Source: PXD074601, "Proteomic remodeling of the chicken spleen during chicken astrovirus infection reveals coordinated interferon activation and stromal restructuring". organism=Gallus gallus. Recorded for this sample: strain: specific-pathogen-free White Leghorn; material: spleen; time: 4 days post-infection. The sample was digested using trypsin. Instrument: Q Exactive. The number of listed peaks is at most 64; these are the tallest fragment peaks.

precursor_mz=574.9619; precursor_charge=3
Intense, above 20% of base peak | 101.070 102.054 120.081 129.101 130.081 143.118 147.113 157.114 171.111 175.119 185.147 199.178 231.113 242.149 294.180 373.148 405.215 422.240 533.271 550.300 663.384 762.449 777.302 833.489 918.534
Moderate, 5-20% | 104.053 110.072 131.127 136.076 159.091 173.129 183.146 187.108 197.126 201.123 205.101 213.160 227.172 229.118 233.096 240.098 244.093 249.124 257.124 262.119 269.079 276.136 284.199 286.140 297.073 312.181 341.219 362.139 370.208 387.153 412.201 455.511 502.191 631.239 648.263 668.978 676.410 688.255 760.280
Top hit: EFNEEGALAVLQQFK (firm, 99%)
Matched intensity: 64%
Precursor neutral mass: 1721.864 Da
Peak identities: y1 (147.113), y2 (294.180), y3 (422.240), y4 (550.300), y5 (663.384), y6 (762.449), y7 (833.489), b7 (777.302), y1-H2O (129.101), y3-NH3 (405.215), y4-NH3 (533.271), b3-H2O (373.148), b4-H2O (502.191), b5-H2O (631.239), b6-H2O (688.255), b7-NH3 (760.280), a1 (102.054), a2 (249.124), AV-CO internal (143.118), AV internal (171.111), VL internal (213.160), LQ internal (242.149), NE internal (244.093), QQ internal (257.124), FN internal (262.119), QF internal (276.136), LAV internal (284.199), VLQ internal (341.219), LQQ internal (370.208), EEGA internal (387.153), Imm-Q (101.070), Imm-F (120.081)